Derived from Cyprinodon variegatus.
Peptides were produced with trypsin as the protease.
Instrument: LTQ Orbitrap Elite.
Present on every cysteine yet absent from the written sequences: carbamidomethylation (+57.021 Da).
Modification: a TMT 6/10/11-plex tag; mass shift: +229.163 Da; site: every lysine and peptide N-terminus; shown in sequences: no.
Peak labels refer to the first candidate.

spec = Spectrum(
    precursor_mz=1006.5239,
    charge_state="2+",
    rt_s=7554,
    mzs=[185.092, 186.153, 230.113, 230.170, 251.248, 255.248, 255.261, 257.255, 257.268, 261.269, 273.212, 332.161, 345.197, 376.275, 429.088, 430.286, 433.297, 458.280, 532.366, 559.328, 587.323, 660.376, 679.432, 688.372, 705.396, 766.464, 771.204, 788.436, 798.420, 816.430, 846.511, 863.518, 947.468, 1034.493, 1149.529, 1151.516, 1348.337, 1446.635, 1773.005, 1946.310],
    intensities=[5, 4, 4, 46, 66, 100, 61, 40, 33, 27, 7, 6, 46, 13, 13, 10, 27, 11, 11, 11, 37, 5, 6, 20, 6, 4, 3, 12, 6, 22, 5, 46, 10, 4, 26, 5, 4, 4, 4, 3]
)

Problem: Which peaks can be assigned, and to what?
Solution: y(1) +K at 376.28, y(2) +G at 433.30, y(3) +V at 532.37, y(4) +F at 679.43, y(5) +S at 766.46, y(6) +P at 863.52, b(1) +D at 345.20, b(2) +L at 458.28, b(3) +E at 587.32, b(4) +T at 688.37, b(5) +Q at 816.43, b(6) +M at 947.47, b(7) +S at 1034.49, b(8) +D at 1149.53, b(5)-H2O at 798.42, a(2) at 430.29, a(3) at 559.33, a(4) at 660.38, a(5) at 788.44, PS internal at 185.09, TQ internal at 230.11, PSF internal at 332.16, cleaved tag at 230.17

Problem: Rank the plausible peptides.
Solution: DLETQMSDPSFVGK [99%]

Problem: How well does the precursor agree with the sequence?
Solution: A theoretical m/z of 1006.5242 puts the error at -0.3 ppm.